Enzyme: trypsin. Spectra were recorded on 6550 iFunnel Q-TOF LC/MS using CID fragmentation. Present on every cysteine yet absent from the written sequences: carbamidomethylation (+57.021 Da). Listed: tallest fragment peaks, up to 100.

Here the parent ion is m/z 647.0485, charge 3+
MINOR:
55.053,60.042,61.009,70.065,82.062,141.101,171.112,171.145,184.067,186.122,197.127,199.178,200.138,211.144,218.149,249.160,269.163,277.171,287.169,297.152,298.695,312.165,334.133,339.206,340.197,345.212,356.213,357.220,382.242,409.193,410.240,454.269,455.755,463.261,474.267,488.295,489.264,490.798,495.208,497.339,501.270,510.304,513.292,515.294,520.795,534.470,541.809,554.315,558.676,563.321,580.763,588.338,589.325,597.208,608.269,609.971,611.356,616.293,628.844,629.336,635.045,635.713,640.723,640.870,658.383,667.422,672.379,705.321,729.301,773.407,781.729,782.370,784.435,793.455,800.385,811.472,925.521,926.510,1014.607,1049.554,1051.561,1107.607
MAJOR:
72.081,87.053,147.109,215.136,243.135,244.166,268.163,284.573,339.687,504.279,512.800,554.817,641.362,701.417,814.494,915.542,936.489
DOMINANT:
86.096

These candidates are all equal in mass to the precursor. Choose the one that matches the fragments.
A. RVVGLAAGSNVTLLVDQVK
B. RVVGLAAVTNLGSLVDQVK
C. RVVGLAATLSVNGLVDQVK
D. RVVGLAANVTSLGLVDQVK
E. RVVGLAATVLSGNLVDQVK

Answer: A

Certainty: 99%
Peak identities:
72.081	Imm-V
86.096	Imm-L/I
298.695	b6++
357.220	y3-NH3
463.261	b10++
489.264	y4
504.279	b11-NH3++
512.800	b11++
554.315	b12-H2O++
554.817	b12-NH3++
563.321	b12++
588.338	y5
611.356	b13-NH3++
641.362	precursor-NH3+++
667.422	b7
672.379	y13++
701.417	y6
784.435	y16-NH3++
793.455	b9-H2O
811.472	b9
814.494	y7
915.542	y8
925.521	b10
1014.607	y9
1107.607	b12-H2O